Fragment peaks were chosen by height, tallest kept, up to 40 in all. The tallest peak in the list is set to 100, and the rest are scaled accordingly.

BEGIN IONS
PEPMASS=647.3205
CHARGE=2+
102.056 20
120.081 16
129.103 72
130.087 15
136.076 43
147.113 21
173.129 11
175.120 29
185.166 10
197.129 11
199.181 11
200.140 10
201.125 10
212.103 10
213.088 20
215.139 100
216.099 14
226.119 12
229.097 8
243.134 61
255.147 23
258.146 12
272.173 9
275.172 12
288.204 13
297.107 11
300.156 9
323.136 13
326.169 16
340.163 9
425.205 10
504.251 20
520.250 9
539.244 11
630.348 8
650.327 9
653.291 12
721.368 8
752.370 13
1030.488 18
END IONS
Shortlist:
  LEEGLVNNKYD, 99%
Mods: none | Molecular formula: C56H88N14O21 | Explained intensity: 40% | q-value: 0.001 | Source protein: WD repeat-containing protein 36 (WDR36, Q8NI36) | Taxon: Homo sapiens
Matched peaks: Imm-E 102.056; Imm-Y 136.076; a(2) 215.139; b(2) 243.134; y(2) 297.107; internal EGL 300.156; y(3) 425.205; internal NNKY 520.250; y(4) 539.244; y(5) 653.291; y(6) 752.370

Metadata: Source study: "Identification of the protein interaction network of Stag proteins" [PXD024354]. Source organism: Homo sapiens. The study maps chromatin-bound STAG1 (SA1) interaction partners in HCT116 cells with and without acute auxin-induced RAD21 (cohesin) degradation. SA1 immunoprecipitations from untreated, auxin-treated, control siRNA and SA1 siRNA cells, plus IgG mock pulldowns, were compared by label-free quantification in three biological replicates. Experimental condition: strain: HCT116 RAD21-mAID-mClover OsTIR1; material: chromatin-bound protein immunoprecipitate. Proteins were proteolysed with trypsin. The instrument used was Q Exactive. The peak lists were processed by MaxQuant, which moves fragments of known charge to their 1+ m/z.